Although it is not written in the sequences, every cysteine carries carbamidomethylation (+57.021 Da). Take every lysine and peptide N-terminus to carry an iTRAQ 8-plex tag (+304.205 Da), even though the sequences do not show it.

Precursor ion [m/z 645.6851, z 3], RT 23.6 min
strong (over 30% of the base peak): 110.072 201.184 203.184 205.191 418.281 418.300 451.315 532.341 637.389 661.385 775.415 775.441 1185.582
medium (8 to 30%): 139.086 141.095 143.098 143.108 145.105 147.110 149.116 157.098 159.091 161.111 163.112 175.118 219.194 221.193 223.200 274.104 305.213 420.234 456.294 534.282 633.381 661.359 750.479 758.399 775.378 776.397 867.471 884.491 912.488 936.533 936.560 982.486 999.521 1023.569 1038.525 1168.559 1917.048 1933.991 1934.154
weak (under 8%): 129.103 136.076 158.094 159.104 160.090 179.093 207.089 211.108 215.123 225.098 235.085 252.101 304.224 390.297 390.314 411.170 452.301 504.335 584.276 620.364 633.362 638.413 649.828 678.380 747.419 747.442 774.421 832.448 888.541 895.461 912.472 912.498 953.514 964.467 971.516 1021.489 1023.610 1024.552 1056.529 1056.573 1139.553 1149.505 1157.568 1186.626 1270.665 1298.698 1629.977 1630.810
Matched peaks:
H immonium 110.072
W immonium 159.091
int. HS-H2O 207.089
int. HS 225.098
int. SGE 274.104
whole tag 305.213
a1 390.297
b1 418.300
y1 451.315
a2 504.335
b2 532.341
y2-NH3 620.364
a3 633.381
y2 637.389
b9²⁺ 649.828
b3 661.385
y3 750.479
b4-NH3 758.399
b4 775.415
a5 884.491
b5-NH3 895.461
b5 912.488
y5 936.533
a6 971.516
b6-NH3 982.486
b6 999.521
y6 1023.569
b7-H2O 1038.525
b7 1056.529
b8-NH3 1168.559
b8 1185.582
Match: LNENHSGELWK
Reliability: 0.99
Modifications: only the fixed ones | Elemental formula: C72[13C]14H135N23[15N]2O25 | Mass error: -7.1 ppm | Share of listed intensity explained: 48% | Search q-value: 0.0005 | Neutral mass: 1934.033 Da

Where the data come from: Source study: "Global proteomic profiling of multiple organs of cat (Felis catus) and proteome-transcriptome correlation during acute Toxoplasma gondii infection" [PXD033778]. The sample comes from Felis catus. Experimental condition: time: 7 days post-infection. Enzyme used for proteolysis: trypsin. Spectra were acquired on TripleTOF 5600.